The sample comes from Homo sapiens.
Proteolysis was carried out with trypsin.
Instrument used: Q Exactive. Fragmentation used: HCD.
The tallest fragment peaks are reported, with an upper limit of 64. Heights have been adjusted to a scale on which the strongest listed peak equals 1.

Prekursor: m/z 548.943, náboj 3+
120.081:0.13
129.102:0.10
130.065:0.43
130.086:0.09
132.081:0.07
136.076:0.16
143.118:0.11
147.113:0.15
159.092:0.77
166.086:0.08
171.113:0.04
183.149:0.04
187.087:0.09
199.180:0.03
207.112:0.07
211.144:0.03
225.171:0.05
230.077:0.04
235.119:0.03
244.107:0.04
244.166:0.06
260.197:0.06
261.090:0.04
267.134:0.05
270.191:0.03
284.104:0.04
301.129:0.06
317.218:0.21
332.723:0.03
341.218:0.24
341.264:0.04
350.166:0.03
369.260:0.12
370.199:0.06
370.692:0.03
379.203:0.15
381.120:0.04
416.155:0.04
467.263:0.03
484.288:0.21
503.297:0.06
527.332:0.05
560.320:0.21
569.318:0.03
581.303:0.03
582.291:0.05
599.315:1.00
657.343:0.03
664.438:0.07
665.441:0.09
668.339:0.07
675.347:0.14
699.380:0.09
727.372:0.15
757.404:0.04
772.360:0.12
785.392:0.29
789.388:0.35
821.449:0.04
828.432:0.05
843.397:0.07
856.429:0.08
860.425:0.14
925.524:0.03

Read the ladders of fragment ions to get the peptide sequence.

Neutral mass 1643.807 Da (precursor m/z 548.943, 3+).

y series, read from the C-terminus, beginning at water plus a proton (19.018):
y1 147.113: +128.095 = K
y2 260.197: +113.084 = L/I
y3 317.218: +57.021 = G
y4 503.297: +186.079 = W
y5 560.320: +57.023 = G
y6 675.347: +115.027 = D
y7 789.388: +114.041 = N
y8 860.425: +71.037 = A
Gap from the last y ion to MH+: 784.39 = a gap (residues unknown)

b ions, from the N-terminus, starting at a proton (1.007):
b2 270.191: +269.184 = a gap that fits L/I + R (order open)
b3 369.260: +99.069 = V
b4 484.288: +115.028 = D
b5 599.315: +115.027 = D
b6 785.392: +186.077 = W
b7 856.429: +71.037 = A

Sequence with mass gaps: <gap 269.184>VDDWANDGWGLK. L is written for L/I.

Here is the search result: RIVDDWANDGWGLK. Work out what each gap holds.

269.184 Da is RI, whose residues add up to 269.185.
Calculated mass 1643.806 Da; observed 1643.807 Da.

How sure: 0.99
Peak identities:
  129.102 y1-H2O
  130.086 y1-NH3
  143.118 int GL-CO
  147.113 y1
  159.092 imm(W)
  171.113 int GL
  230.077 int ND
  244.107 int GW
  260.197 y2
  270.191 b2
  301.129 int GWG
  317.218 y3
  341.264 a3
  369.260 b3
  416.155 int DGWG
  467.263 b4-NH3
  484.288 b4
  503.297 y4
  560.320 y5
  581.303 b5-H2O
  582.291 b5-NH3
  599.315 b5
  675.347 y6
  757.404 a6
  772.360 y7-NH3
  785.392 b6
  789.388 y7
  828.432 a7
  843.397 y8-NH3
  856.429 b7
  860.425 y8